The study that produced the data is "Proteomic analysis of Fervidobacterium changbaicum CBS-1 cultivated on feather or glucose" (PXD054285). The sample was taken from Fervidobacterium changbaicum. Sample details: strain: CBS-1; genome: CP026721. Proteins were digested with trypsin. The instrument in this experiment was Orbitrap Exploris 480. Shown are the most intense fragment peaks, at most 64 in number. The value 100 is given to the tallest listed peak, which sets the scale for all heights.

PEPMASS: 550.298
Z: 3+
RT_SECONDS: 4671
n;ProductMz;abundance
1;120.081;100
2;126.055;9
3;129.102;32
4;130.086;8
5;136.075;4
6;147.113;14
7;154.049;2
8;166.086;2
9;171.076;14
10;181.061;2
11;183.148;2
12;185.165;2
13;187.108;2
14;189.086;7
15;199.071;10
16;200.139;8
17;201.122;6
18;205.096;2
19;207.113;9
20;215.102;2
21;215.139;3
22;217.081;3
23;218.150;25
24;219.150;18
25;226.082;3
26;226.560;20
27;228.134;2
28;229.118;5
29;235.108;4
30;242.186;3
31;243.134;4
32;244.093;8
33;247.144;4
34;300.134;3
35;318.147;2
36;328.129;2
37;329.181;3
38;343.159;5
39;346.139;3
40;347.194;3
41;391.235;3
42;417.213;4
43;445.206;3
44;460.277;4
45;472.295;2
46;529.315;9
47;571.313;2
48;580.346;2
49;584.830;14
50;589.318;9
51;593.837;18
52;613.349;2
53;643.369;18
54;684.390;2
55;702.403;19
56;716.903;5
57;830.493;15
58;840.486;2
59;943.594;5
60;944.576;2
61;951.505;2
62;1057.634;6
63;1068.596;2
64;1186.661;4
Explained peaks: 120.08 F immonium, 129.10 y1-H2O, 130.09 y1-NH3, 147.11 y1, 189.09 a2, 199.07 b2-H2O, 200.14 y2-H2O, 201.12 y2-NH3, 207.11 internal SF-CO, 215.14 internal IE-CO, 217.08 b2, 218.15 y2, 219.15 internal FV-CO, 226.08 internal EN-H2O, 228.13 internal NL, 229.12 internal VE, 235.11 internal SF, 242.19 internal LK, 243.13 internal IE, 244.09 internal EN, 247.14 internal FV, 329.18 y3-H2O, 343.16 internal VEN, 346.14 b3-H2O, 347.19 y3, 445.21 b4-H2O, 460.28 y4, 472.30 y8++, 529.32 y9++, 571.31 y5-H2O, 584.83 y10-H2O++, 589.32 y5, 593.84 y10++, 643.37 y11++, 684.39 y6-H2O, 702.40 y6, 716.90 y12++, 830.49 y7, 943.59 y8, 1057.63 y9, 1186.66 y10
Shortlist: {"ESFVENLKIELEAK": "99%"}
Molecular formula: C74H121N17O25
Bonds covered: 12 of 13
Organism: Fervidobacterium changbaicum
Measured neutral mass: 1647.872 Da